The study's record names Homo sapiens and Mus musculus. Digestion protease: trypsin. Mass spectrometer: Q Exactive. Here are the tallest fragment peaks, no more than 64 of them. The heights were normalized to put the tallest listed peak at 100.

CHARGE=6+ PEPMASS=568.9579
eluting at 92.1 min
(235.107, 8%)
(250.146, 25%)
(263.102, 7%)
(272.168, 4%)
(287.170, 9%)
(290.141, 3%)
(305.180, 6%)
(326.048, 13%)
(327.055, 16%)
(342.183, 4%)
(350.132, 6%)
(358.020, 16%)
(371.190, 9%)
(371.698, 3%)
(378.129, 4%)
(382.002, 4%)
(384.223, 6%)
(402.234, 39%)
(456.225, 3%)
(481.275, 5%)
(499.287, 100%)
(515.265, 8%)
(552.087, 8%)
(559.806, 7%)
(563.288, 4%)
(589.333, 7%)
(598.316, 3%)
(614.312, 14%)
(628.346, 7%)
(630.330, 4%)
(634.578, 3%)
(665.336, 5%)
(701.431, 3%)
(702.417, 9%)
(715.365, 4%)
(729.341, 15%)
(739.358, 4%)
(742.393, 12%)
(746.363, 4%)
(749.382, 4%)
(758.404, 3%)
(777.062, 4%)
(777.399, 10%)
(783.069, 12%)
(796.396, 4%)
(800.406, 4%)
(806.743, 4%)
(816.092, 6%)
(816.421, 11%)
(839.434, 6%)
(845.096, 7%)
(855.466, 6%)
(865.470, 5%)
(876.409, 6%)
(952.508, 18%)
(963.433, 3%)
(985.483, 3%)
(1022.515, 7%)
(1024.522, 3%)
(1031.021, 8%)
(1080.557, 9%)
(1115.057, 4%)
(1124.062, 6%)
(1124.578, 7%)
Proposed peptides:
- TGKPMINLYTDKDTGKPKGEATVSFDDPPSAK, near certain
Mass error: +3.5 ppm
Intensity explained: 59%
Bond coverage: 15 of 31
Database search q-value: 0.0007
Labelled peaks:
- internal SF, 235.107
- y(5) 2+, 250.146
- internal FD, 263.102
- b(3), 287.170
- y(3), 305.180
- internal PMI, 342.183
- internal SFD, 350.132
- b(7) 2+, 371.698
- internal FDD, 378.129
- b(4), 384.223
- y(4), 402.234
- internal PMIN, 456.225
- y(5)-H2O, 481.275
- y(5), 499.287
- b(5), 515.265
- y(6), 614.312
- b(6), 628.346
- y(7), 729.341
- b(7), 742.393
- b(21) 3+, 749.382
- b(22) 3+, 783.069
- b(23) 3+, 816.092
- b(23) 3+ M+1, 816.421
- b(24) 3+, 845.096
- b(8), 855.466
- y(8), 876.409
- y(9), 963.433
- b(21)-NH3 2+, 1115.057